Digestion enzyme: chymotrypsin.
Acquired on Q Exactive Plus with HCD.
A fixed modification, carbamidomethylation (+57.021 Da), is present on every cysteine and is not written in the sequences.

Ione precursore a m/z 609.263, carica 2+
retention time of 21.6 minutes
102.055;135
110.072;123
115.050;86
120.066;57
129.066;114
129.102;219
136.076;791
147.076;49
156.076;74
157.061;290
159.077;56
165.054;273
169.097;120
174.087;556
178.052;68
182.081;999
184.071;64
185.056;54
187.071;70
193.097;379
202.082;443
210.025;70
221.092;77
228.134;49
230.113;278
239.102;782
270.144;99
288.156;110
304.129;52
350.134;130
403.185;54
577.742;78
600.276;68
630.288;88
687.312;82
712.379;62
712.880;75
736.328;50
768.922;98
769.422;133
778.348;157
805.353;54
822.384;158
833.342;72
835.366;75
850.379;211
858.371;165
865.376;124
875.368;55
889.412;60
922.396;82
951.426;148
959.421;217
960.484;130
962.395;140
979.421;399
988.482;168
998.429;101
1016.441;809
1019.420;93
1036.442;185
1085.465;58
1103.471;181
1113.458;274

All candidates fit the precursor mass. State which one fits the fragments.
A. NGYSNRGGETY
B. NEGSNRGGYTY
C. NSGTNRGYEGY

Result: C, NSGTNRGYEGY. Counting the matched b and y ions gives 3 for A, 3 for B and 12 for C.

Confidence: 0.99
Peak identities: 102.055 [imm E], 136.076 [imm Y], 159.077 [int GT], 174.087 [a2], 182.081 [y1], 184.071 [b2-H2O], 185.056 [b2-NH3], 187.071 [int EG], 202.082 [b2], 221.092 [y2-H2O], 239.102 [y2], 350.134 [y3-H2O], 630.288 [b6], 687.312 [b7], 822.384 [a8], 850.379 [b8], 858.371 [y7], 951.426 [a9], 959.421 [y8], 962.395 [b9-NH3], 979.421 [b9], 998.429 [y9-H2O], 1016.441 [y9], 1019.420 [b10-NH3], 1036.442 [b10], 1085.465 [y10-H2O], 1103.471 [y10]